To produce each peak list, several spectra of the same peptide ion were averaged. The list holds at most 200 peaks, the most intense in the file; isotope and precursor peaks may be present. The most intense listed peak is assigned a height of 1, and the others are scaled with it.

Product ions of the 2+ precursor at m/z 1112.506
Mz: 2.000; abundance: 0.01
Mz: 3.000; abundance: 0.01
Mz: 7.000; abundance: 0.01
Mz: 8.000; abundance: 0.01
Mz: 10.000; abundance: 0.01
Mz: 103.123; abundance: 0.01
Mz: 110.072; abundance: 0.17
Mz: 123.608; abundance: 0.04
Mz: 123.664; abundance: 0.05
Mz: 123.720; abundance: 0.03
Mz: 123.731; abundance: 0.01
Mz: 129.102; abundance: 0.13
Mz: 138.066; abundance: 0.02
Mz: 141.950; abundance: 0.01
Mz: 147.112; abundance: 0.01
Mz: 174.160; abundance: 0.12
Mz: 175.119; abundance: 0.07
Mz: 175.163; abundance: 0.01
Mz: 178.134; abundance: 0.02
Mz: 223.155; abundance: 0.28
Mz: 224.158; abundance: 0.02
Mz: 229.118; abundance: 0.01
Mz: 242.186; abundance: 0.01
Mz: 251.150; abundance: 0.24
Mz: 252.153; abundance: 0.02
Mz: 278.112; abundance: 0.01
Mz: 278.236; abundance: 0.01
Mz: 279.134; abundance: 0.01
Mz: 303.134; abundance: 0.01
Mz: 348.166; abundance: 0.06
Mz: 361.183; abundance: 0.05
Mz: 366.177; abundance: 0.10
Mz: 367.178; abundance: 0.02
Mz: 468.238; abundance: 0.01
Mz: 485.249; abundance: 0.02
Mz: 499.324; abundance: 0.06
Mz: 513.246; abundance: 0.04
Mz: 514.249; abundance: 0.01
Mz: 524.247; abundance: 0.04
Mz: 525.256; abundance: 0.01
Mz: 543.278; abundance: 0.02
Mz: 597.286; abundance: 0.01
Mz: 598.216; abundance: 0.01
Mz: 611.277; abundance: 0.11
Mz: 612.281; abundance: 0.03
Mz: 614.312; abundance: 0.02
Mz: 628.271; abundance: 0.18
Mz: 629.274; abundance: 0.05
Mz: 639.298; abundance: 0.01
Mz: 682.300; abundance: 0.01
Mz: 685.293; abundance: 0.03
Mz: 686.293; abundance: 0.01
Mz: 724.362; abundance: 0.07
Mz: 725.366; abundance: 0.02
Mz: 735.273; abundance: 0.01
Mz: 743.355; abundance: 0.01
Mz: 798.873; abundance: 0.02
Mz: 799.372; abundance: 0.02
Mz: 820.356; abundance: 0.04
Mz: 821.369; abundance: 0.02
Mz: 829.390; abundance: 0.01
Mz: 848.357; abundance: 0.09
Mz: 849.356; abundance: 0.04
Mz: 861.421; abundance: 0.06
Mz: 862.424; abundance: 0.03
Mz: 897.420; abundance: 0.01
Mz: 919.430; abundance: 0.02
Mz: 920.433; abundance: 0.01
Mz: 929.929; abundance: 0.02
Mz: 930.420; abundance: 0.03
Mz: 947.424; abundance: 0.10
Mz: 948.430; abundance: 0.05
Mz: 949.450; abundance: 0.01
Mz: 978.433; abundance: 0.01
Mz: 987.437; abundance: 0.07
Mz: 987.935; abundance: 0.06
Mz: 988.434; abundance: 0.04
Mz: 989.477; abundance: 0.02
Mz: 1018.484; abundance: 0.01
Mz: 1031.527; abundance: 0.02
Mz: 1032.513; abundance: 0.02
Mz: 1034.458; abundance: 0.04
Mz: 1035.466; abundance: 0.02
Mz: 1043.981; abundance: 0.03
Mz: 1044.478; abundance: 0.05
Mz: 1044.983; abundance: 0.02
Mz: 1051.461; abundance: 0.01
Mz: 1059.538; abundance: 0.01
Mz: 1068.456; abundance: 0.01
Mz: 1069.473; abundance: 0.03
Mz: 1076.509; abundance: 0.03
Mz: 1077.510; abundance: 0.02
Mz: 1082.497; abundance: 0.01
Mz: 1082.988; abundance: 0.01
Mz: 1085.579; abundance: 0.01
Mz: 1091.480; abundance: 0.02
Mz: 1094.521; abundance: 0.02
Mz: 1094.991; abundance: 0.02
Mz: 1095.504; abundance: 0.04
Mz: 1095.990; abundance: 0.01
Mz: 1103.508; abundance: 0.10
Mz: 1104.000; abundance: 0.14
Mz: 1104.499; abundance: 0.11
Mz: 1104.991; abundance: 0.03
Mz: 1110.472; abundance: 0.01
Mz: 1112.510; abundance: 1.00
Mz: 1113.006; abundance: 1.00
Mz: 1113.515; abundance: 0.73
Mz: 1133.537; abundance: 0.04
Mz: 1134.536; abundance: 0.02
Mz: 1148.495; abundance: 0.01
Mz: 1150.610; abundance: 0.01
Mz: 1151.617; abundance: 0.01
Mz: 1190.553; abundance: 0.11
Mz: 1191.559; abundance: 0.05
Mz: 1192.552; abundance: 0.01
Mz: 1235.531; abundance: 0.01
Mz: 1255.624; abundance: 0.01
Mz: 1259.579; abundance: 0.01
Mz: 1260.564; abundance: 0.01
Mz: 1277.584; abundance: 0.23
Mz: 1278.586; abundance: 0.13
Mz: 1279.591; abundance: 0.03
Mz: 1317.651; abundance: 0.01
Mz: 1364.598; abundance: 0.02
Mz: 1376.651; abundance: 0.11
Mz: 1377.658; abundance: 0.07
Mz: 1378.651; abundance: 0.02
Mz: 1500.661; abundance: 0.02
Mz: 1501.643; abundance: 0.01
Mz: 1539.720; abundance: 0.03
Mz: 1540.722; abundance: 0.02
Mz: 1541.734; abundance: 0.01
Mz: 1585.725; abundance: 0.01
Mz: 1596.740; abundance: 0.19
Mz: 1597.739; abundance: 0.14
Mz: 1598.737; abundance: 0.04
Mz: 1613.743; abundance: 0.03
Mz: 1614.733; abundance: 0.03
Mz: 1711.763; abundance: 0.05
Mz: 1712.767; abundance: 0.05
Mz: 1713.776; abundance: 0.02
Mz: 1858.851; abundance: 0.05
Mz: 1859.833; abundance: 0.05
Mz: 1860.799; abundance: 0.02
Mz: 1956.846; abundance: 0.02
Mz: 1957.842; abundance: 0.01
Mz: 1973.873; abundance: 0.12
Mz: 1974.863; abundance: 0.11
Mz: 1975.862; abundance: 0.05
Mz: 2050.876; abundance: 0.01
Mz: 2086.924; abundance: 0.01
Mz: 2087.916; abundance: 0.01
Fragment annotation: 175.119 = y1; 361.183 = y3; 524.247 = y4; 611.277 = y5; 724.362 = y6; 861.421 = y7; 989.477 = y8; 1076.509 = y9; 1133.537 = y10; 1190.553 = y11; 1277.584 = y12; 639.298 = y12^2; 1376.651 = y13; 1539.720 = y14; 1596.740 = y15; 798.873 = y15^2; 1711.763 = y16; 1858.851 = y17; 929.929 = y17^2; 1973.873 = y18; 987.437 = y18^2; 1043.981 = y19^2; 251.150 = b2; 366.177 = b3; 513.246 = b4; 628.271 = b5; 685.293 = b6; 848.357 = b7; 947.424 = b8; 1034.458 = b9; 1091.480 = b10; 1148.495 = b11; 1235.531 = b12; 682.300 = b13^2; 1500.661 = b14; 1613.743 = b15; 1259.579 = y12-18; 1260.564 = y12-17; 1956.846 = y18-17; 978.433 = y18-18^2; 348.166 = b3-18; 223.155 = a2; 485.249 = a4; 820.356 = a7; 919.430 = a8; 1585.725 = a15; 1103.508 = precursor-18^2; 1112.510 = precursor^2; 229.118 = int ID; 110.072 = immonium H; 224.158 = a2 iso1; 252.153 = b2 iso1; 367.178 = b3 iso1; 514.249 = b4 iso1; 525.256 = y4 iso1; 612.281 = y5 iso1; 629.274 = b5 iso1; 686.293 = b6 iso1; 725.366 = y6 iso1; 799.372 = y15^2 iso1; 821.369 = a7 iso1; 849.356 = b7 iso1; 862.424 = y7 iso1; 920.433 = a8 iso1; 930.420 = y17^2 iso1; 948.430 = b8 iso1; 987.935 = y18^2 iso1; 988.434 = y18^2 iso2; 1035.466 = b9 iso1; 1044.478 = y19^2 iso1; 1044.983 = y19^2 iso2; 1077.510 = y9 iso1; 1104.000 = precursor-18^2 iso1; 1104.499 = precursor-18^2 iso2; 1104.991 = precursor-18^2 iso3; 1113.006 = precursor^2 iso1; 1113.515 = precursor^2 iso2; 1134.536 = y10 iso1; 1191.559 = y11 iso1; 1192.552 = y11 iso2; 1278.586 = y12 iso1; 1279.591 = y12 iso2; 1377.658 = y13 iso1; 1378.651 = y13 iso2; 1501.643 = b14 iso1; 1540.722 = y14 iso1; 1541.734 = y14 iso2; 1597.739 = y15 iso1; 1598.737 = y15 iso2; 1614.733 = b15 iso1; 1712.767 = y16 iso1; 1713.776 = y16 iso2; 1859.833 = y17 iso1; 1957.842 = y18-17 iso1; 1974.863 = y18 iso1; 1975.862 = y18 iso2
Candidate sequences:
1. HIDFDGYVSGGSQHLSYGER (99%)
Modifications: none; Monoisotopic mass: 2222.9981 Da; Backbone bonds with an ion: 18 of 19

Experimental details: Biological source: Escherichia coli. Which fragmentation method? HCD.